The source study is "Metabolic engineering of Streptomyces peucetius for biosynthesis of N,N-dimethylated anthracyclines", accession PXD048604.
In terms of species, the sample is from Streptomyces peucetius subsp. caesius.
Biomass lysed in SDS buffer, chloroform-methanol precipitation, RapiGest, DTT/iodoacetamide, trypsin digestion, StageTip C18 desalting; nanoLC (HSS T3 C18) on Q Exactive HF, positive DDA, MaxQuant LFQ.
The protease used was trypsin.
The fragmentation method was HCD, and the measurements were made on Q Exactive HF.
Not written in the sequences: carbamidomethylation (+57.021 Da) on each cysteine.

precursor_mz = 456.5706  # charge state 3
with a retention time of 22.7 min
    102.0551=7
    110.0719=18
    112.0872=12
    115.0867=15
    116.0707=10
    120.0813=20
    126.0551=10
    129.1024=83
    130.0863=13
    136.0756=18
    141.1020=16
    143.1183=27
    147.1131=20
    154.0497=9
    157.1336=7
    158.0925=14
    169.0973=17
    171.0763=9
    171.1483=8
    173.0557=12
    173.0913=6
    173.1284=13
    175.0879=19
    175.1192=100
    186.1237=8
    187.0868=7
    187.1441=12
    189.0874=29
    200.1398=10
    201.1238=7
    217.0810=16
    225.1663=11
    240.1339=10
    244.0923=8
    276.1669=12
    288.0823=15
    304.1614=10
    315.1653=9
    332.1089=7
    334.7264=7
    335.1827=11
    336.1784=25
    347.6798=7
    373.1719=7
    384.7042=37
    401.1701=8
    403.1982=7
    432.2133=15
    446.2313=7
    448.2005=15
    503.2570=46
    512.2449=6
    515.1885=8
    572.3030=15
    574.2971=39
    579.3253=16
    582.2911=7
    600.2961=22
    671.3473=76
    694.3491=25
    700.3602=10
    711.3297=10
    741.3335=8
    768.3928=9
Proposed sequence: AKDDGIPPAAAADR
Estimated probability: 0.99
Modifications: none
Precursor mass error: +4.3 ppm
Explained intensity: 43%
Bond coverage: 8 of 13
Source protein: Valine dehydrogenase (OGH68_17450, A0ABY6IAU2)
Protein's organism: Streptomyces peucetius
Observed mass: 1366.690 Da
Order not fixed by the main ion series: A1-K2, D4-I6, A11-D13
Peak annotations: immonium R-NH3 at 112.0872, y(1)-NH3 at 158.0925, y(1) at 175.1192, b(2) at 200.1398, int. PAA at 240.1339, int. DDG at 288.0823, b(3) at 315.1653, y(7)^2+ at 336.1784, y(8)^2+ at 384.7042, int. DDGI at 401.1701, y(4) at 432.2133, y(5) at 503.2570, a(6) at 572.3030, y(6) at 574.2971, b(6)-H2O at 582.2911, b(6) at 600.2961, y(7) at 671.3473, y(8) at 768.3928